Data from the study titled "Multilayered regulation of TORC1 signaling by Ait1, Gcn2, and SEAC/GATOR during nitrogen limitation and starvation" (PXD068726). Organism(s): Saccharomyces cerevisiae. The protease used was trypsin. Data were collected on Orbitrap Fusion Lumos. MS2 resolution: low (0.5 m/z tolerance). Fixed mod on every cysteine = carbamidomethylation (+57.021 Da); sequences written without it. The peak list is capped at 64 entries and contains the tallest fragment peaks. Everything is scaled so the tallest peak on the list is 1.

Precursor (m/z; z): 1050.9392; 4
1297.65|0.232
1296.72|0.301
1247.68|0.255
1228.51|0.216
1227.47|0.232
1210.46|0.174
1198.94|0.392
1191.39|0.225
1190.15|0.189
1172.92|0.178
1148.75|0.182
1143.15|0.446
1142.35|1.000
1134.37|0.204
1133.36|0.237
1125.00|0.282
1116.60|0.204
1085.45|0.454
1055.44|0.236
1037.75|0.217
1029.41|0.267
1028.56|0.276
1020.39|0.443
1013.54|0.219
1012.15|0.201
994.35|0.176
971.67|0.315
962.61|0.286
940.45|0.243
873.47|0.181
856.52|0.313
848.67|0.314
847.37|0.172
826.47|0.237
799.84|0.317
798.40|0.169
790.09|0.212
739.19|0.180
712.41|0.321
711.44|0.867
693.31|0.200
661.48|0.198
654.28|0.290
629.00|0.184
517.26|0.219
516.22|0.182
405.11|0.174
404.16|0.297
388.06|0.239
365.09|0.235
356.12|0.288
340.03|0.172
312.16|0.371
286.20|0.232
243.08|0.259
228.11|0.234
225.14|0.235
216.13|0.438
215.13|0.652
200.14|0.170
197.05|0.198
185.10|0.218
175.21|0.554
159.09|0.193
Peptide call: ELSANDGCLNTDSDTNININDDDHYS(+79.97)GDDNDGHLTKR
Conf.: almost certain
PTMs: phosphorylation on S26; Chemical formula: C163H251N52O75PS; Monoisotopic mass: 4199.6884 Da; Error: +9.4 ppm; Stretches of unproven order: E1-L2, S3-C8, L9-N16, I17-N20, D21-S26, G27-D28, T35-K36
Labelled peaks: 175.21 y1; 215.13 a2; 225.14 b2-H2O; 243.08 b2; 286.20 y2-NH3; 312.16 b3-H2O; 356.12 y6 2+; 404.16 y3; 517.26 y4; 654.28 y5; 693.31 y6-H2O; 711.44 y6; 712.41 y6 M+1; 826.47 y7; 847.37 b8; 856.52 y15-H3PO4 2+; 940.45 y8; 1020.39 y17 2+; 1028.56 y18-H3PO4 2+; 1055.44 y9; 1191.39 y31 3+ or y20 2+; 1210.46 y11-NH3; 1227.47 y11; 1228.51 y11 M+1; 1247.68 y21 2+